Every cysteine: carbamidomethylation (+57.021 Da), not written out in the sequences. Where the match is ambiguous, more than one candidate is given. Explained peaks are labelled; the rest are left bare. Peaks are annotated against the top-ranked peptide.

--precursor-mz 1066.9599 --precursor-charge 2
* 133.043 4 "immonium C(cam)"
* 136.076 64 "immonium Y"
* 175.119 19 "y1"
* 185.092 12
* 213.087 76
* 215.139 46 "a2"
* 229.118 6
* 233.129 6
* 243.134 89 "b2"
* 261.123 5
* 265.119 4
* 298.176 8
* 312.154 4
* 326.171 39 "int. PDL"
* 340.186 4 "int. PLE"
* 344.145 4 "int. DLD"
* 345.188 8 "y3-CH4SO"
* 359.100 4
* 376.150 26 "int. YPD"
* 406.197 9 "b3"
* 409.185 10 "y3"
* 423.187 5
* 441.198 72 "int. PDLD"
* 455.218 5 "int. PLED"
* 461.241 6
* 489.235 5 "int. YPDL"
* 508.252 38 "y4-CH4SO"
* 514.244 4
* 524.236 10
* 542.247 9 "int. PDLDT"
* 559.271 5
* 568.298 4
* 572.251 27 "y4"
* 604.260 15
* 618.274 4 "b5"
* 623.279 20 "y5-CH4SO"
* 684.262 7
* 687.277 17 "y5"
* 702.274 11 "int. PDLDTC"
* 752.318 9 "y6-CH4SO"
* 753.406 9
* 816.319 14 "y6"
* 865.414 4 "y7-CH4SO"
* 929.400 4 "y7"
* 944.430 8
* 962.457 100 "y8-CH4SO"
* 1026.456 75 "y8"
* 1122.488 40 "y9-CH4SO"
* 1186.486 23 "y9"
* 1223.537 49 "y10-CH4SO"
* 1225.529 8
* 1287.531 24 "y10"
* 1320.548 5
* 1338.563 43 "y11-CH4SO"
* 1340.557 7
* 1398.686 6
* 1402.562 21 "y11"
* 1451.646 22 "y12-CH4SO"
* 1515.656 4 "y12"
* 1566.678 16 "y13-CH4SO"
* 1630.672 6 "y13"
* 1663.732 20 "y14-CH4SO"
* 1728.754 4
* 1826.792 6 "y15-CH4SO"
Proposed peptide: LEYPDLDTCPLEDYSM(+15.99)R [99%]
Precursor mass error: -1.2 ppm | Cleavages seen: 14 of 16 | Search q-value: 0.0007 | Observed mass: 2131.905 Da | Residues the ladder does not order: L1-E2, S15-M16

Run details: Species in the dataset: Spodoptera frugiperda and Trichoplusia ni. Recorded for this sample: strain: Sf21; material: cells; extract: tryptic peptides, high pH reversed-phase prefractionated; method: MaxQuant Andromeda peak list, HCD FTMS. Protease for the digest: trypsin. Fragments with a clear isotope pattern were recalculated as singly charged ions.